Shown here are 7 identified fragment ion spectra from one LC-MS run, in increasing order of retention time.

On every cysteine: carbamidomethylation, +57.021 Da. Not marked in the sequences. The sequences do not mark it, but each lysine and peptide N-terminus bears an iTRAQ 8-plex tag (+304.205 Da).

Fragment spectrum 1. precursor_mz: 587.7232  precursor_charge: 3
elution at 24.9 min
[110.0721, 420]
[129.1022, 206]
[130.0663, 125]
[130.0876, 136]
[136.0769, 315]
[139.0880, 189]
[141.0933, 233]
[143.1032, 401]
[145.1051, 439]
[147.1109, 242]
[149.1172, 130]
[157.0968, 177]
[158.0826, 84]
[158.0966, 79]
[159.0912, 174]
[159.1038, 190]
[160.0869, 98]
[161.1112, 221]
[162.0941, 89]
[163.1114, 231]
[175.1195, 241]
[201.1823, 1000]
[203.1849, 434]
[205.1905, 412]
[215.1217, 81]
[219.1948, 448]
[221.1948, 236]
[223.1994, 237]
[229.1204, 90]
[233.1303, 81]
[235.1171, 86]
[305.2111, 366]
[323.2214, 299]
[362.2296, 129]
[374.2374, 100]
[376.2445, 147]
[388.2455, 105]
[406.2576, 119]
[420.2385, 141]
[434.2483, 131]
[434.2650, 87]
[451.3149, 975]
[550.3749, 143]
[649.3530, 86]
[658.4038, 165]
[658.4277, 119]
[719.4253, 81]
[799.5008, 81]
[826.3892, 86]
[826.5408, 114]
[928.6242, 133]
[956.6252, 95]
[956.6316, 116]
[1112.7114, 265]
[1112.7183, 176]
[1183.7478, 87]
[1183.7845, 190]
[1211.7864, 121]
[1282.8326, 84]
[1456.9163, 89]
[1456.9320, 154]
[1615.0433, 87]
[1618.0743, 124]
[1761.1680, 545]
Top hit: TLRPALVGVVK - 0.90
Ions assigned:
* 451.3149 = y1
* 1761.1680 = precursor
* 305.2111 = cleaved tag
* 1112.7114 = b8
* 1183.7845 = a9
* 928.6242 = a6
* 1211.7864 = b9
* 658.4277 = b3-NH3
* 406.2576 = b1
* 956.6252 = b6

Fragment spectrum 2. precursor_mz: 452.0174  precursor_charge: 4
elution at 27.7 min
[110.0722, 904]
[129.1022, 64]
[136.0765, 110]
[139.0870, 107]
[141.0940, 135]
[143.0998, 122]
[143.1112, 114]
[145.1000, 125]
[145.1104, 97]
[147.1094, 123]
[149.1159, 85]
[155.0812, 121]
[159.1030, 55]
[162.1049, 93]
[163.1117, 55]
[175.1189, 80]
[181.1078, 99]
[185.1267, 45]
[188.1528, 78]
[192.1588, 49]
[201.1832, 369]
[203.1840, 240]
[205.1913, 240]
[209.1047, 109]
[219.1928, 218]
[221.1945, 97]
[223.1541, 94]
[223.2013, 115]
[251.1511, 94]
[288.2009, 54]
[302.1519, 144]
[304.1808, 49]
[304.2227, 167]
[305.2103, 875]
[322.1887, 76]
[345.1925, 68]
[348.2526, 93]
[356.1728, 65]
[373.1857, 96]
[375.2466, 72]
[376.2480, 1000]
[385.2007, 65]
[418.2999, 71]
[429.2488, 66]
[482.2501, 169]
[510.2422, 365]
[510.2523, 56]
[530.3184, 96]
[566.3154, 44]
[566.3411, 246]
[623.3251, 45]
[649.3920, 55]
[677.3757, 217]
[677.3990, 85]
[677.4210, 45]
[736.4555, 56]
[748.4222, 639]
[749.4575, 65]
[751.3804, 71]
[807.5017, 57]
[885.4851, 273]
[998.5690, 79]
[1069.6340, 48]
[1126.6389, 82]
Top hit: APGFAHLAGLDK - 0.99
Ions assigned:
* 376.2480 = b1
* 110.0722 = immonium H
* 305.2103 = cleaved tag
* 748.4222 = b5
* 510.2422 = internal PGFAH
* 885.4851 = b6
* 566.3411 = y2
* 373.1857 = internal PGFA
* 530.3184 = b3
* 348.2526 = a1
* 677.3990 = b4
* 1126.6389 = b9
* 998.5690 = b7
* 322.1887 = internal AHL
* 356.1728 = internal FAH
* 807.5017 = y5
* 736.4555 = y4
* 649.3920 = a4
* 623.3251 = internal PGFAHL

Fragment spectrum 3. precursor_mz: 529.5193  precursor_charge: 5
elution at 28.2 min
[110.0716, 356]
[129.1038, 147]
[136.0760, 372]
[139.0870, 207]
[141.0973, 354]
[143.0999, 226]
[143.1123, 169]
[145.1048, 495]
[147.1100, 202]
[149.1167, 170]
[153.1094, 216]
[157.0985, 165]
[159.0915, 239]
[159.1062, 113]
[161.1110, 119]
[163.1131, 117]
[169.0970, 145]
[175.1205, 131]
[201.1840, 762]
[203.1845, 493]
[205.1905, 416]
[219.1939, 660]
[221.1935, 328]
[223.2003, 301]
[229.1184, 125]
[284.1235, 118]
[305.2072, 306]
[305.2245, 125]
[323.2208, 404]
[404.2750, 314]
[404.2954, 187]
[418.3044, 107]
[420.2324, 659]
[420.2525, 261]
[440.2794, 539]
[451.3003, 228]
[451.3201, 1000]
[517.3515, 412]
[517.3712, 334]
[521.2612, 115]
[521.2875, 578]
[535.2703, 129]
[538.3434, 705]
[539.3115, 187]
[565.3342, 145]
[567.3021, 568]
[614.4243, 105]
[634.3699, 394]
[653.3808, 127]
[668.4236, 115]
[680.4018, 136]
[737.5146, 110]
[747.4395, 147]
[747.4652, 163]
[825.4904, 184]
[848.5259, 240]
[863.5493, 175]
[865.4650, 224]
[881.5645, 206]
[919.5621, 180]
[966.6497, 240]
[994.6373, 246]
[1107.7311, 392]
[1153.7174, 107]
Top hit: KGSLLIDSSTIDPAVSK - 0.90
Ions assigned:
* 451.3201 = y1
* 538.3434 = y2
* 1107.7311 = b5
* 994.6373 = b4
* 966.6497 = a4
* 881.5645 = b3
* 863.5493 = b3-H2O
* 668.4236 = b7 2+
* 737.5146 = b1

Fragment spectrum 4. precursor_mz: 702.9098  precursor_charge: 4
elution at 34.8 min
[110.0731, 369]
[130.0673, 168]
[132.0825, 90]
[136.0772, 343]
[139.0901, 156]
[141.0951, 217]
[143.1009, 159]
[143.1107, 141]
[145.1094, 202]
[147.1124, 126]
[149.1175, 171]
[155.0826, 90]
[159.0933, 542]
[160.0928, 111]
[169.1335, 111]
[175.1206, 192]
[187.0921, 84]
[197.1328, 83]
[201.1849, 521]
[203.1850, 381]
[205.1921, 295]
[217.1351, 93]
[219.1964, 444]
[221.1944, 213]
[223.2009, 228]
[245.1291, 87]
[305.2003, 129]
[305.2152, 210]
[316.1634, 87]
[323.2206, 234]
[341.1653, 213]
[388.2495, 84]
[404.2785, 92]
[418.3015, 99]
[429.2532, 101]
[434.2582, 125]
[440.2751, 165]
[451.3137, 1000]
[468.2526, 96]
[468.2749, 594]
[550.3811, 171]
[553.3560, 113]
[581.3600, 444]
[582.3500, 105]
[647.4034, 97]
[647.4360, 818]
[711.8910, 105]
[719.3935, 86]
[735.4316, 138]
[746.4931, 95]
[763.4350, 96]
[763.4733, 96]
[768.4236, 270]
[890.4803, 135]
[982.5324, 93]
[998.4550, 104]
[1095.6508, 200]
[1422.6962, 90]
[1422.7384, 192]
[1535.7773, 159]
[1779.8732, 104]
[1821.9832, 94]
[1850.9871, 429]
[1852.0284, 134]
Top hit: TCPKPDDLPFAIVVPVK - 0.90
Ions assigned:
* 451.3137 = y1
* 647.4360 = y3
* 1850.9871 = b11
* 768.4236 = b8 2+
* 1095.6508 = b4
* 1422.7384 = b7
* 550.3811 = y2
* 890.4803 = b10 2+
* 711.8910 = b7 2+
* 746.4931 = y4
* 982.5324 = b12 2+
* 316.1634 = internal PFA

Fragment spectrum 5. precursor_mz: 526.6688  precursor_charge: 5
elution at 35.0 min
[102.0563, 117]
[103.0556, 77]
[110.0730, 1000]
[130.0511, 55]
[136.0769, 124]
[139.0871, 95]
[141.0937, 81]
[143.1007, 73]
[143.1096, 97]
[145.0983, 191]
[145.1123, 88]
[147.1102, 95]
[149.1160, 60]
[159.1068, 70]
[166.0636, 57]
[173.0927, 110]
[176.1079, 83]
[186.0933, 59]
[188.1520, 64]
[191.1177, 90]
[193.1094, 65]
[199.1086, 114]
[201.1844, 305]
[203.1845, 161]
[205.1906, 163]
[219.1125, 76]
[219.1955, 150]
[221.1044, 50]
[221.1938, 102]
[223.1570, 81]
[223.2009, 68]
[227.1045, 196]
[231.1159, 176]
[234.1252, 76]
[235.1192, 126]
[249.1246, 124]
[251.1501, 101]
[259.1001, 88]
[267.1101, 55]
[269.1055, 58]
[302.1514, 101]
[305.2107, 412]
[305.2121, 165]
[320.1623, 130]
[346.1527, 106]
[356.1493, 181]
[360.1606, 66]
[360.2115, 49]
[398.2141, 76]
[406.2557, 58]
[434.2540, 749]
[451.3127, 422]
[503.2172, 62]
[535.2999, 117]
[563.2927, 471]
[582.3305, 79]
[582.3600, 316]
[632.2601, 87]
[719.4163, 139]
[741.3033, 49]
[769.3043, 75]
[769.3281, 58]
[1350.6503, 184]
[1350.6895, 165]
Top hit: EEFTAFLHPEEFEHMK - 0.90
Ions assigned:
* 110.0730 = immonium H
* 434.2540 = b1
* 563.2927 = b2
* 451.3127 = y1
* 582.3600 = y2
* 1350.6503 = y8
* 305.2121 = cleaved tag
* 719.4163 = y3
* 320.1623 = internal FTA
* 535.2999 = a2
* 102.0563 = immonium E
* 302.1514 = internal FTA-H2O
* 406.2557 = a1
* 360.2115 = y3 2+

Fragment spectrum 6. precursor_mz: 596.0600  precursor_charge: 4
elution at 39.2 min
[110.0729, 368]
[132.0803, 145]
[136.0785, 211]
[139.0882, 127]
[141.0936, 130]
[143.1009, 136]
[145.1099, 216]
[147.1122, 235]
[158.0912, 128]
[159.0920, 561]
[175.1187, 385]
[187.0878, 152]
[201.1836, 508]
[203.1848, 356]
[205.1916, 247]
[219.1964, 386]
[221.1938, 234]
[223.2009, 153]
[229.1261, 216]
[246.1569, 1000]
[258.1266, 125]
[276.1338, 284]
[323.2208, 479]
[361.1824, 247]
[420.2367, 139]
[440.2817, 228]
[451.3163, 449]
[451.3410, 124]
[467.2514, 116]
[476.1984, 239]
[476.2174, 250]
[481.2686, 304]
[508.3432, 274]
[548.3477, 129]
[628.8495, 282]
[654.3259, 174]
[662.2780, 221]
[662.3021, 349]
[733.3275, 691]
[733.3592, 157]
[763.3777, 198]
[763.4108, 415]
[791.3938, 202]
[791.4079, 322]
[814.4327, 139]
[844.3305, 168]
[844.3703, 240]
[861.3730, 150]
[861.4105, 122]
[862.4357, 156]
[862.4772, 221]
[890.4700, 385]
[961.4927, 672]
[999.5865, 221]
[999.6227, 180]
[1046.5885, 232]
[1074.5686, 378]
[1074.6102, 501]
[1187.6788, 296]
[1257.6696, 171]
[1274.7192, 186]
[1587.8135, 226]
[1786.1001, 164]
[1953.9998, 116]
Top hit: FSDHVALLSVFQAWDDAR - 0.99
Ions assigned:
* 246.1569 = y2
* 733.3275 = y6
* 961.4927 = b6
* 159.0920 = immonium W
* 175.1187 = y1
* 890.4700 = b5
* 1074.5686 = b7
* 110.0729 = immonium H
* 1187.6788 = b8
* 276.1338 = internal FQ
* 628.8495 = b9-H2O 2+
* 476.2174 = y4
* 361.1824 = y3
* 844.3703 = y7-NH3
* 1046.5885 = a7
* 662.2780 = y5
* 862.4772 = a5
* 229.1261 = y2-NH3
* 791.3938 = b4
* 1274.7192 = b9
* 654.3259 = y11 2+
* 861.3730 = y7
* 158.0912 = y1-NH3

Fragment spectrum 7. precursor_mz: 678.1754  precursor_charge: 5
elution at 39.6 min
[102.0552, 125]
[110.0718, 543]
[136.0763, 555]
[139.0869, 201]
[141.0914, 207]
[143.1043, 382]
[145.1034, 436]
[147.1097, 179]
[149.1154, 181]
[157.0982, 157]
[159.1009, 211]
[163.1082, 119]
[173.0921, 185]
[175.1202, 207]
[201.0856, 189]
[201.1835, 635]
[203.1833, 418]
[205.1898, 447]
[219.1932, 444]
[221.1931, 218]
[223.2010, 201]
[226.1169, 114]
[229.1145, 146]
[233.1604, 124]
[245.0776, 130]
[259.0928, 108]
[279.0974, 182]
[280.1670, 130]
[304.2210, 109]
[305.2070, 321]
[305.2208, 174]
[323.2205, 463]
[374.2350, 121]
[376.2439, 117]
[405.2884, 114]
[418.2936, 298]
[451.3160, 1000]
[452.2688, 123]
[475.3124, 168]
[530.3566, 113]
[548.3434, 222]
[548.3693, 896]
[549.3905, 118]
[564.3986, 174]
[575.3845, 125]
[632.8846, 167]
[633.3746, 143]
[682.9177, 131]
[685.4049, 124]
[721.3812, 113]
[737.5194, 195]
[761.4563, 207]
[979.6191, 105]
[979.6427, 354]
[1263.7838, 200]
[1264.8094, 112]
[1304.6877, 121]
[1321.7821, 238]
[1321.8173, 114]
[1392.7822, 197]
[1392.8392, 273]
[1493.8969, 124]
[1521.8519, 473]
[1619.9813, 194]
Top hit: KIEIGDGAELTAEFLYDEVHPK - 0.90
Ions assigned:
* 451.3160 = y1
* 548.3693 = y2
* 136.0763 = immonium Y
* 110.0718 = immonium H
* 1521.8519 = b9
* 979.6427 = b3
* 1392.8392 = b8
* 1321.7821 = b7
* 737.5194 = b1
* 632.8846 = b6 2+
* 575.3845 = b5 2+
* 102.0552 = immonium E
* 530.3566 = y2-H2O

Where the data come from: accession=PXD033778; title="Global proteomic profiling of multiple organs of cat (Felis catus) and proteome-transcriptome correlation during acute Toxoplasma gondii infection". This sample is of Felis catus origin. Conditions of this sample: time: 7 days post-infection. The proteins underwent trypsin digestion. Analysis was carried out on TripleTOF 5600.